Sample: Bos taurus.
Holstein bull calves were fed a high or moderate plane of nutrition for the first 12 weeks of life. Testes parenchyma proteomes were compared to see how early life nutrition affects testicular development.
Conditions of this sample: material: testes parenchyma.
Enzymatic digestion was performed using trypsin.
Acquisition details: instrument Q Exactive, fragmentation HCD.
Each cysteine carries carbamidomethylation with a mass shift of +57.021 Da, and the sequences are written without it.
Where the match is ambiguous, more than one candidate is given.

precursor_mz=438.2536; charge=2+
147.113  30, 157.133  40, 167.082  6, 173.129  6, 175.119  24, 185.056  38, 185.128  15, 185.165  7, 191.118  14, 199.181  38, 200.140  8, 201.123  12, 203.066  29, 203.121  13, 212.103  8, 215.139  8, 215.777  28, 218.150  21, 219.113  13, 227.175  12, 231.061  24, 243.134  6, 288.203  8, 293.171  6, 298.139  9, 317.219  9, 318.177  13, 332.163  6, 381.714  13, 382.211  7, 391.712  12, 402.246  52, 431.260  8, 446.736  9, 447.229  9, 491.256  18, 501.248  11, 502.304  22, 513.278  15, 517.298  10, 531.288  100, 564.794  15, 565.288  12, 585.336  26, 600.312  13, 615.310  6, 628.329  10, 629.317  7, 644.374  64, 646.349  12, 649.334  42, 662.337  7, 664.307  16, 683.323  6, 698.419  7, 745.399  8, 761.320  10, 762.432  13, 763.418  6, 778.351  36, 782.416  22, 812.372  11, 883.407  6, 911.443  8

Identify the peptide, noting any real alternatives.
ILM(+15.99)AINGK, probability 0.99

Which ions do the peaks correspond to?
147.113 y1 | 199.181 a2 | 227.175 b2 | 318.177 y3 | 381.714 y7++ | 431.260 y4 | 502.304 y5 | 585.336 y6-CH4SO | 649.334 y6 | 698.419 y7-CH4SO | 745.399 y7-NH3 | 762.432 y7

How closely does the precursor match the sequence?
The mass error is -2.3 ppm, as the calculated m/z is 438.2546.

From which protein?
Membrane-associated progesterone receptor component 1 (PGRMC1, Q17QC0), residues 88 to 95.

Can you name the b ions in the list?
b2.